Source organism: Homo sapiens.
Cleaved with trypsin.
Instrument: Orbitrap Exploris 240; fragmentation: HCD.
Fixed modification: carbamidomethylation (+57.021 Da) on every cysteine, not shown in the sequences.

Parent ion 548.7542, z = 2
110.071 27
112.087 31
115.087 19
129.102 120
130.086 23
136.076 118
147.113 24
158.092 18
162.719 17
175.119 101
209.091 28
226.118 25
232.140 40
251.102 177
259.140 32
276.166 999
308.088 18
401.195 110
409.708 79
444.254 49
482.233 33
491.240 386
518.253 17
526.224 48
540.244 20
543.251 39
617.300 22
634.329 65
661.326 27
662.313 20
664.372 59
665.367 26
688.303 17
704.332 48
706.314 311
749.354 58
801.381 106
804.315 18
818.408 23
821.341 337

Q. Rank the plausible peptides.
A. DYPSSRDTR
Match probability: 99%

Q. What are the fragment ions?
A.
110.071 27 n/a
112.087 31 imm(R-NH3)
115.087 19 n/a
129.102 120 n/a
130.086 23 n/a
136.076 118 imm(Y)
147.113 24 n/a
158.092 18 y1-NH3
162.719 17 n/a
175.119 101 y1
209.091 28 n/a
226.118 25 n/a
232.140 40 n/a
251.102 177 a2
259.140 32 y2-NH3
276.166 999 y2
308.088 18 n/a
401.195 110 y7-NH3++
409.708 79 y7++
444.254 49 n/a
482.233 33 y8-H2O++
491.240 386 y8++
518.253 17 n/a
526.224 48 n/a
540.244 20 precursor-NH3++
543.251 39 internal PSSRD
617.300 22 y5-NH3
634.329 65 y5
661.326 27 n/a
662.313 20 n/a
664.372 59 n/a
665.367 26 n/a
688.303 17 b6-H2O
704.332 48 y6-NH3
706.314 311 b6
749.354 58 n/a
801.381 106 y7-NH3
804.315 18 b7-NH3
818.408 23 y7
821.341 337 b7